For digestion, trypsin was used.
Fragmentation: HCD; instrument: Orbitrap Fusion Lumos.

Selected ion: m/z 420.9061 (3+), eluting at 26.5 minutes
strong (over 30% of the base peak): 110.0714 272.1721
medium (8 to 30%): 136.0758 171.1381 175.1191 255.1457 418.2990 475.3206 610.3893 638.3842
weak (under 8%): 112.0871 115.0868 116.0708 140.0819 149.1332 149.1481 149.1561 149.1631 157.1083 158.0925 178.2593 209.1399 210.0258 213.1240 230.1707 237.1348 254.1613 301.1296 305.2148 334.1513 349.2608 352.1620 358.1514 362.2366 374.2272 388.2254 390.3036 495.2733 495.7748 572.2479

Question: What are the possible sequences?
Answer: [TMTpro]-LGYHVDPR
Confidence in the match: 99%

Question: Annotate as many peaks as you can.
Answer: y2 272.1721 | H immonium 110.0714 | y1 175.1191 | b3 638.3842 | b2 475.3206 | a3 610.3893 | Y immonium 136.0758 | y2-NH3 255.1457 | b1 418.2990 | int. HVD 352.1620 | tag ion 305.2148 | b4++ 388.2254 | y2-H2O 254.1613 | y1-NH3 158.0925 | int. HV-CO 209.1399 | int. HV 237.1348 | a1 390.3036 | int. GYH 358.1514 | b6++ 495.2733 | R-NH3 immonium 112.0871 | int. YH 301.1296 | y1-H2O 157.1083

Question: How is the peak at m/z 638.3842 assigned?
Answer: That peak, m/z 638.3842, is b3: the first 3 residues (LGY), charge 1+.

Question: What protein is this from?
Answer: Large ribosomal subunit protein mL64 (Gadd45gip1, Q9CR59), residues 164 to 171.

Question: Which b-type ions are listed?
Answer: b1, b2, b3, b4 and b6.